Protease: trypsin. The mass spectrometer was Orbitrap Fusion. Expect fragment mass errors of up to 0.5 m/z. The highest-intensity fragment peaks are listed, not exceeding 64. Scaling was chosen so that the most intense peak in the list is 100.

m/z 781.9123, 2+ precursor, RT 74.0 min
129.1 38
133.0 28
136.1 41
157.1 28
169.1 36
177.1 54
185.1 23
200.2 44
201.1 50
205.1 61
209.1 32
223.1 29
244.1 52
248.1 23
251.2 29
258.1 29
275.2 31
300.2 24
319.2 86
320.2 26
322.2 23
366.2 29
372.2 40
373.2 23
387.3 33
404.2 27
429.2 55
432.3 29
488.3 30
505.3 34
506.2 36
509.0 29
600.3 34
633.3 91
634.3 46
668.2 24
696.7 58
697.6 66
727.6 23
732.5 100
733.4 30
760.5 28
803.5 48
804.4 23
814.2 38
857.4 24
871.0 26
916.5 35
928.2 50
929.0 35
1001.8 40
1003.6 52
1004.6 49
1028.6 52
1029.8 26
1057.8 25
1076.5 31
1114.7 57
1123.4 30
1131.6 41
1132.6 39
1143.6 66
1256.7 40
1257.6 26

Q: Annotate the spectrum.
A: 275.2 -> y2 +QK, 404.2 -> y3 +E, 505.3 -> y4 +T, 633.3 -> y6 +GA, 732.5 -> y7 +V, 803.5 -> y8 +A, 916.5 -> y9 +L, 1003.6 -> y10 +S, 1131.6 -> y11 +Q, 205.1 -> b2 +GF, 319.2 -> b3 +N, 432.3 -> b4 +I, 760.5 -> b7 +QSL, 129.1 -> y1-18, 258.1 -> y2-17, 177.1 -> a2, 634.3 -> y6 13C, 733.4 -> y7 13C, 804.4 -> y8 13C

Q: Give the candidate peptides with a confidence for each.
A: GFNIQSLAVGATEQK
ID confidence: very strong, 99%

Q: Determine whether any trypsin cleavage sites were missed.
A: No missed sites.

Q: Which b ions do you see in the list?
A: b2, b3, b4 and b7.